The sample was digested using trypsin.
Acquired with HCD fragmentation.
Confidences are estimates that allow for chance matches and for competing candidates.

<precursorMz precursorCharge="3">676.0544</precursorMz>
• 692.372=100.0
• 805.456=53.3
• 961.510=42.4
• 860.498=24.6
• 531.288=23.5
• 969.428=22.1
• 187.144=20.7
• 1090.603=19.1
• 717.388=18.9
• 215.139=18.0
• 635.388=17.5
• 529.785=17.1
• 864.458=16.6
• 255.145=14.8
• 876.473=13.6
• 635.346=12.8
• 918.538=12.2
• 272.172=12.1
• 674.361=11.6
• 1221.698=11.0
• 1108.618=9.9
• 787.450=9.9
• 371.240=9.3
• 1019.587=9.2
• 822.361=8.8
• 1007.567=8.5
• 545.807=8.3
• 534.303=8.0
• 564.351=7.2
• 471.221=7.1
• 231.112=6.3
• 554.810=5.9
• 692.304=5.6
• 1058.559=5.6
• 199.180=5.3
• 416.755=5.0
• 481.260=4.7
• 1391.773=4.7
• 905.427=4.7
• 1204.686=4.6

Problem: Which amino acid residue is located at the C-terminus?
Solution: R, that is, arginine.

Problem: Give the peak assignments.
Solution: 272.172 (y2 +PR) | 371.240 (y3 +V) | 534.303 (y4 +Y) | 635.346 (y5 +T) | 692.372 (y6 +G) | 805.456 (y7 +I) | 918.538 (y8 +L) | 1019.587 (y9 +T) | 1391.773 (y12 +PQF) | 215.139 (b2 +TL) | 564.351 (b5 +VLH) | 635.388 (b6 +A) | 860.498 (b8 +PQ) | 1007.567 (b9 +F) | 1108.618 (b10 +T) | 554.810 (b10++) | 1221.698 (b11 +L) | 255.145 (y2-NH3) | 674.361 (y6-H2O) | 787.450 (y7-H2O) | 1090.603 (b10-H2O) | 545.807 (b10-H2O++) | 187.144 (a2)

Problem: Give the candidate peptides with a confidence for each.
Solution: TLVLHAPQFTLIGTYVPR
Certainty: 0.99
Apparently also in the isolation window: FM(+15.99)LHYNFPPFSVGEIGR, 3+, precursor 676.33. Ions: 531.288 (y5) | 717.388 (y7) | 822.361 (b6) | 864.458 (y8) | 961.510 (y9) | 969.428 (b7) | 1058.559 (y10)